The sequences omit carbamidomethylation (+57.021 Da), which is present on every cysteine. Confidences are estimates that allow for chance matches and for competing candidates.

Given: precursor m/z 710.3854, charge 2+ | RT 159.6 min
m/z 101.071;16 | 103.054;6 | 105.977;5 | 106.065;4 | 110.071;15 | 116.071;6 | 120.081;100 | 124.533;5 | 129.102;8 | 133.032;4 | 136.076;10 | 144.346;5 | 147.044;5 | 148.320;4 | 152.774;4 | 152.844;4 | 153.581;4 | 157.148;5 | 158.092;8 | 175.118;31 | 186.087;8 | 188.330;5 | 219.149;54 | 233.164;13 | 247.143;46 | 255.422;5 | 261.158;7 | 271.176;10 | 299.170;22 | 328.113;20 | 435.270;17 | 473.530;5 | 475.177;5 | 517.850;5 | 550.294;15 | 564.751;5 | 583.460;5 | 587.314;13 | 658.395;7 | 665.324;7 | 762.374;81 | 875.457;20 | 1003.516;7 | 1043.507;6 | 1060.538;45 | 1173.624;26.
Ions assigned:
y1 175.118
y3 435.270
y4 550.294
y5 665.324
y6 762.374
y7 875.457
y8 1003.516
y9 1060.538
y10 1173.624
y10++ 587.314
b2 247.143
b6 658.395
y1-NH3 158.092
y2-NH3 271.176
y9-NH3 1043.507
a2 219.149
internal-GQ 186.087
internal-FL-CO 233.164
internal-FL 261.158
internal-LGQ 299.170
internal-PDD 328.113
internal-PDDF 475.177
Imm-Q 101.071
Imm-F 120.081
Peptide matches:
* VFLGQLPDDFLR [99%]
Precursor error: +0.3 ppm
Intensity explained: 82%
Bonds covered: 9 of 11

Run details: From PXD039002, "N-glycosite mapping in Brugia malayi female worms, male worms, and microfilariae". The sample analysed here came from Brugia malayi. Experimental condition: material: whole worms; time: adult male; treatment: PNGase F deglycosylation in 18O water; extract: total tryptic peptides (no enrichment). Peptides were produced with trypsin as the protease. Run on Q Exactive.